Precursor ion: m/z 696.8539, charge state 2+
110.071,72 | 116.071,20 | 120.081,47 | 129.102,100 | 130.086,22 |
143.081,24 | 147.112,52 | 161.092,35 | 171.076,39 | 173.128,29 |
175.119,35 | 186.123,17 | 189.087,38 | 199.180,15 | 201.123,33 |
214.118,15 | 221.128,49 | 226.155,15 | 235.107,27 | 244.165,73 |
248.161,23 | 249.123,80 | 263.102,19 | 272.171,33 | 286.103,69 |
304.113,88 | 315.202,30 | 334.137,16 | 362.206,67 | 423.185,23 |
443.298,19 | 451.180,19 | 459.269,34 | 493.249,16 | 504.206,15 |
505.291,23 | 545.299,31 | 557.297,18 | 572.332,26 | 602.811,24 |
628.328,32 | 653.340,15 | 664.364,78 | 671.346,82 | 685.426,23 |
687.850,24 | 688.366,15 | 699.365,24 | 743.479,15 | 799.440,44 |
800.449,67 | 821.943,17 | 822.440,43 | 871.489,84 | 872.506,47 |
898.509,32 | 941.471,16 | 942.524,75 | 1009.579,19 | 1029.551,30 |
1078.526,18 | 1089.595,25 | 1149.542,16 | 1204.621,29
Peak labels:
  129.102 y(1)-H2O+
  304.113 b(3)+
  871.489 y(8)+
  942.524 y(9)+
  244.165 y(2)+
  286.103 b(3)-H2O+
  800.449 y(7)+
  147.112 y(1)+
  120.081 imm F
  171.076 b(2)-H2O+
  189.087 b(2)+
  161.092 a(2)+
  545.299 y(10)++
  315.202 y(3)+
  1204.621 y(11)+
  235.107 internal DF-CO
  572.332 y(5)+
  1089.595 y(10)+
  687.850 precursor-H2O++
  602.811 y(11)++
  143.081 internal AA
  423.185 a(4)+
  685.426 y(6)+
  130.086 y(1)-NH3+
  451.180 b(4)+
  263.102 internal DF
  443.298 y(4)+
  1149.542 b(11)+
  334.137 internal DFA
  653.340 y(12)++
  226.155 y(2)-H2O+
  504.206 b(5)-H2O+
Best candidate: STDFAADLEKAPK - secure
Molecular formula: C61H97N15O22
Calculated mass: 1391.6933 Da
Matched intensity: 53%
Source protein: Uncharacterized protein (100679541, A0A7M7GDR0)
Position in protein: 52-64
Organism: Nasonia vitripennis
Measured neutral mass: 1391.693 Da
Order not fixed by the main ion series: none
Another precursor seems to contribute: RDLEEANIHHESALAILR (3+, m/z 696.37): y(1)+ 175.119, y(7)+ 743.479, b(8)+ 941.471, y(9)+ 1009.579, b(9)+ 1078.526

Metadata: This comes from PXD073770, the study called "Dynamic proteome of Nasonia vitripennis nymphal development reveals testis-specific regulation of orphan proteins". Sample: Nasonia vitripennis. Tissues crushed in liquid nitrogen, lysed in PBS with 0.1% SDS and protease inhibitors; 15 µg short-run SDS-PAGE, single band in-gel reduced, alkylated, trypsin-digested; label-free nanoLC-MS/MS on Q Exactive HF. Enzyme used for proteolysis: trypsin. The mass spectrometer used for acquisition was Q Exactive HF.